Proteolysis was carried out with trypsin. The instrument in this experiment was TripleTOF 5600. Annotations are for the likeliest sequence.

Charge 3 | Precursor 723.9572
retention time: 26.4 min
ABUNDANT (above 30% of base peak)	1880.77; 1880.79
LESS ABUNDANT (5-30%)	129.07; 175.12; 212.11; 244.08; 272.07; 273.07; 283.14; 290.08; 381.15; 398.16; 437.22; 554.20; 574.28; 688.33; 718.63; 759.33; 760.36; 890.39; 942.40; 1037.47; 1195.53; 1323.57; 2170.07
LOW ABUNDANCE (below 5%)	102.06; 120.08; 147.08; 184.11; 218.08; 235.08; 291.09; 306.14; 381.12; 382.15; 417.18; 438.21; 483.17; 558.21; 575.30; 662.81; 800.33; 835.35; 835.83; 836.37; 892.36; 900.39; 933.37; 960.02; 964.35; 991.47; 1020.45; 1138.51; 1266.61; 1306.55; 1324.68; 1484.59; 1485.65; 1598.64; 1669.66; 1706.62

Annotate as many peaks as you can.
120.08 F immonium | 175.12 y1 | 272.07 b2-H2O | 290.08 b2 | 398.16 int. PNAD | 483.17 b4-H2O | 554.20 b5-H2O | 574.28 y4 | 688.33 y5 | 835.35 y15++ | 890.39 y7 | 892.36 y16++ | 1020.45 y8-NH3 | 1037.47 y8 | 1138.51 y9 | 1195.53 y10 | 1306.55 y12-NH3 | 1323.57 y12 | 1598.64 y14 | 1669.66 y15 | 1880.77 y17

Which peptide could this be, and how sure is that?
EC[+57.0215]PNADC[+57.0215]GAGTFMANHFDR
Conf.: almost certain

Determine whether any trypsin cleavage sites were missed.
No, none.

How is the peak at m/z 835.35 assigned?
Peak at m/z 835.35, assigned y15++: the last 15 residues (ADCGAGTFMANHFDR), charge 2+.

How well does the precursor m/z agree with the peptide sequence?
That is an error of +1.6 ppm, since the calculated m/z is 723.9560.